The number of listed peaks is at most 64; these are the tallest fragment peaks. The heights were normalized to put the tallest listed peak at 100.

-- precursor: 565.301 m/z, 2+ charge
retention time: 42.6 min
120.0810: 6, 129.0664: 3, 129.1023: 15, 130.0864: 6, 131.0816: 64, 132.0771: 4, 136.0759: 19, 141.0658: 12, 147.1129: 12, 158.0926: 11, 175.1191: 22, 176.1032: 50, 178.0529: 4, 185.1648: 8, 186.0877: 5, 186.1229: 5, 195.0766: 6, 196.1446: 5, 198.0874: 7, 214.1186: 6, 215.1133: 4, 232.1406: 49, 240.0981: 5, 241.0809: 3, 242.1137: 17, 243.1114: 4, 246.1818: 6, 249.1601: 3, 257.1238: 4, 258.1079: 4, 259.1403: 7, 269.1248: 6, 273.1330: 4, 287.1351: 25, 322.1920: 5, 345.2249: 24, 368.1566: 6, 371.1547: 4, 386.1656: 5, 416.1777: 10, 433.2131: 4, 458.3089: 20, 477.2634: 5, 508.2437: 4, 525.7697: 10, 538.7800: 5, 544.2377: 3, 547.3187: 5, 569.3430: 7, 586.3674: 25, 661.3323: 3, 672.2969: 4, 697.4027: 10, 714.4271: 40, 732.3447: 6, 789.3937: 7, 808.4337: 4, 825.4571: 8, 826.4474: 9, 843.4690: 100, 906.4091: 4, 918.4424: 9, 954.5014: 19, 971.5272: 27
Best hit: [Carbamidomethyl]-TQEQQLIGR - 0.90
Mods: carbamidomethylation on the N-terminus
Chemical formula: C46H80N16O17
Theoretical neutral mass: 1128.5887 Da
Intensity explained: 65%
Bond coverage: 8 of 8
Measured neutral mass: 1128.587 Da
Residues the ladder does not order: none
Fragment annotation: 843.4690: y7, 131.0816: a1, 232.1406: y2, 714.4271: y6, 971.5272: y8, 586.3674: y5, 287.1351: b2, 345.2249: y3, 175.1191: y1, 458.3089: y4, 954.5014: y8-17, 158.0926: y1-17, 697.4027: y6-17, 416.1777: b3, 826.4474: y7-17, 825.4571: y7-18, 259.1403: a2, 569.3430: y5-17, 269.1248: b2-18, 368.1566: internal QEQ-18, 240.0981: internal QE-18, 386.1656: internal QEQ, 477.2634: y8-18^2+, 215.1133: y2-17, 258.1079: internal QE, 672.2969: b5, 257.1238: internal QQ, 544.2377: b4

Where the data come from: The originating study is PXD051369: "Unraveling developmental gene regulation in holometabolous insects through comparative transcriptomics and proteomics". Organism(s): Bombyx mori. Sample details: material: whole animal; time: egg, freshly laid (white); stage: egg. For digestion, trypsin was used. Data were collected with HCD fragmentation on Orbitrap Exploris 480.